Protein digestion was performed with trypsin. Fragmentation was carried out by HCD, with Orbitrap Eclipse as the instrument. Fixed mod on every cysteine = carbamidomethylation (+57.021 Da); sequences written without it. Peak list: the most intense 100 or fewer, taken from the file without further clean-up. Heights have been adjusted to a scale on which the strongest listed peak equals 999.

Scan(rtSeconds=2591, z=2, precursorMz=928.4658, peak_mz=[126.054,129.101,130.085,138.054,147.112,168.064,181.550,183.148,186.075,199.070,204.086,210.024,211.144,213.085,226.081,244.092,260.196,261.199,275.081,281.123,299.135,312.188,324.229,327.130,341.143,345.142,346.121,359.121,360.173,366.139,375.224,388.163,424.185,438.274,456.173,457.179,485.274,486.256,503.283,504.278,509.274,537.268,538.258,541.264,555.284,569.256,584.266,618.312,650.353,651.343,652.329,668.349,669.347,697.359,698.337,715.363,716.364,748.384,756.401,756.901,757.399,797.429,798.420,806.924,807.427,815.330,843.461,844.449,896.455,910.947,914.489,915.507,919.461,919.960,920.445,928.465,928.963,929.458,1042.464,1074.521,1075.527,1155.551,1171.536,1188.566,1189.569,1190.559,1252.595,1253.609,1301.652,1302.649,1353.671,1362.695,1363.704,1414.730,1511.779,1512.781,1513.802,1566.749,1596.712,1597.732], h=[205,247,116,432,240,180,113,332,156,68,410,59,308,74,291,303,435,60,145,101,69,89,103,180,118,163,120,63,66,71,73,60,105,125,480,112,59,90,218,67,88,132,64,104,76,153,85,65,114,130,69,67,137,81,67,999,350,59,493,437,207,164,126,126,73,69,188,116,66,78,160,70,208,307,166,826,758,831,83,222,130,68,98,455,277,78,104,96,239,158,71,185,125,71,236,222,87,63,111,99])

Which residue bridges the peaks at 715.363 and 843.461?
Spacing 128.098 -> lysine (K), residue mass 128.095.

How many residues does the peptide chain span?
16 residues long.

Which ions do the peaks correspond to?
[(129.101, "y1-H2O"), (130.085, "y1-NH3"), (147.112, "y1"), (183.148, "PL-CO internal"), (211.144, "PL internal"), (213.085, "PD internal"), (226.081, "b2-H2O"), (244.092, "b2"), (260.196, "y2"), (261.199, "y2 13C"), (275.081, "NC internal"), (324.229, "PLL internal"), (327.130, "b3-H2O"), (341.143, "PDQ internal"), (345.142, "b3"), (346.121, "NCA internal"), (359.121, "DQD internal"), (375.224, "y3"), (388.163, "LNC internal"), (424.185, "b4-H2O"), (438.274, "PLLN internal"), (456.173, "PDQD internal"), (457.179, "PDQD internal 13C"), (485.274, "y4-H2O"), (486.256, "y4-NH3"), (503.283, "y4"), (537.268, "b5-H2O"), (538.258, "b5-NH3"), (555.284, "b5"), (569.256, "PDQDI internal"), (618.312, "y5"), (650.353, "b6-H2O"), (651.343, "b6-NH3"), (668.349, "b6"), (697.359, "y6-H2O"), (698.337, "y6-NH3"), (715.363, "y6"), (716.364, "y6 13C"), (756.401, "y13^2+"), (756.901, "y13^2+ 13C"), (757.399, "y13^2+ 13C2"), (798.420, "y14-NH3^2+"), (806.924, "y14^2+"), (807.427, "y14^2+ 13C"), (843.461, "y7"), (914.489, "y8"), (919.461, "precursor-H2O^2+"), (919.960, "precursor-NH3^2+"), (928.465, "precursor^2+"), (928.963, "precursor^2+ 13C"), (929.458, "precursor^2+ 13C2"), (1074.521, "y9"), (1075.527, "y9 13C"), (1171.536, "y10-NH3"), (1188.566, "y10"), (1189.569, "y10 13C"), (1301.652, "y11"), (1302.649, "y11 13C"), (1353.671, "b12"), (1414.730, "y12"), (1511.779, "y13"), (1512.781, "y13 13C"), (1596.712, "b14")]

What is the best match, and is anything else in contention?
  ENTPLLNCAKPDQDIK (confident)